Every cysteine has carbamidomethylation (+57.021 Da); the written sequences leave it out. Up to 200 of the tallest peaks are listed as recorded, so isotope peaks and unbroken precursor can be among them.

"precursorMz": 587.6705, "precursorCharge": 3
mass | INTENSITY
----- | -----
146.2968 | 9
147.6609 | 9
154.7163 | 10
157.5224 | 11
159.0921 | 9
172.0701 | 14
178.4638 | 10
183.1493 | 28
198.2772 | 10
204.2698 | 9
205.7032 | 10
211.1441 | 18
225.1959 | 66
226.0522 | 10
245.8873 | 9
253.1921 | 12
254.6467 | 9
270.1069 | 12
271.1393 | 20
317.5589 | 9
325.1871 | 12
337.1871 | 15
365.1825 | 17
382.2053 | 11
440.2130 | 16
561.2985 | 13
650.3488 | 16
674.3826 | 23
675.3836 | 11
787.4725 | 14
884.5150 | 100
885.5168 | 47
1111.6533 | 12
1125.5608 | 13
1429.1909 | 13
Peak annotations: y_5 (561.2985), y_6 +L (674.3826), y_7 +L (787.4725), y_8 +P (884.5150), y_10 +NI (1111.6533), b_3 +[+26.0157]-EGG (270.1069), b_5 +LG (440.2130), b_7 +PL (650.3488), b_4-H2O (365.1825), internal-PLN (325.1871), internal-GPLN (382.2053), y_6 13C (675.3836), y_8 13C (885.5168)
Top hit: [+26.0157]-EGGLGPLNIPLLADVTR 35%
Measured neutral mass: 1759.990 Da

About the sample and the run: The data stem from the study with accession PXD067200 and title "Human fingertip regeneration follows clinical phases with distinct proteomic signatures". The sample derives from Homo sapiens. The sample: material: wound fluid; clinical group: fingertip amputation wound; treatment: silicone finger cap. For digestion, trypsin was used. Acquired on Q Exactive HF.